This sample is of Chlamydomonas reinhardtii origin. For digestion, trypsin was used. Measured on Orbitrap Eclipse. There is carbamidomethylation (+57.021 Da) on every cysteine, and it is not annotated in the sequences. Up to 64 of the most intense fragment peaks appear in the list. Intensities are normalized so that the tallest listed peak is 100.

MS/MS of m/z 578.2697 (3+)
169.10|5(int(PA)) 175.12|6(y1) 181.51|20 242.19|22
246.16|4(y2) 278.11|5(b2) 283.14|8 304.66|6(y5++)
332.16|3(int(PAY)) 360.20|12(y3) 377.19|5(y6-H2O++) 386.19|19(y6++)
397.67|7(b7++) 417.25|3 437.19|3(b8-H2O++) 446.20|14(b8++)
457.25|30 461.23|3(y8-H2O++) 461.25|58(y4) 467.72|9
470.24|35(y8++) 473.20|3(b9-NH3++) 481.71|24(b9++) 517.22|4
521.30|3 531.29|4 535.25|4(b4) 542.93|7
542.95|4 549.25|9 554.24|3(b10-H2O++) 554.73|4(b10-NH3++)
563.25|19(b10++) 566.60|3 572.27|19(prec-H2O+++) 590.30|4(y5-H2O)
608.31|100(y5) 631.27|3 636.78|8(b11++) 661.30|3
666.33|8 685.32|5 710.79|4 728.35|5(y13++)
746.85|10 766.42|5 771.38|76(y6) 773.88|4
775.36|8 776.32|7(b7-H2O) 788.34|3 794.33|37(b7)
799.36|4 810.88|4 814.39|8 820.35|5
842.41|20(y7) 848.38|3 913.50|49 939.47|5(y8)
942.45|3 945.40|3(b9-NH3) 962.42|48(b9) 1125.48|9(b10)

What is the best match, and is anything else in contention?
#1 YNKESGDPAYFTNAR: 99%

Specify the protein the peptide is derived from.
Protein kinase domain-containing protein (CHLRE_07g337300v5, A0A2K3DKA8), residues 1041 to 1055.

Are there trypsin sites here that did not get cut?
The missed-cleavage count is 1, with no cut after K3.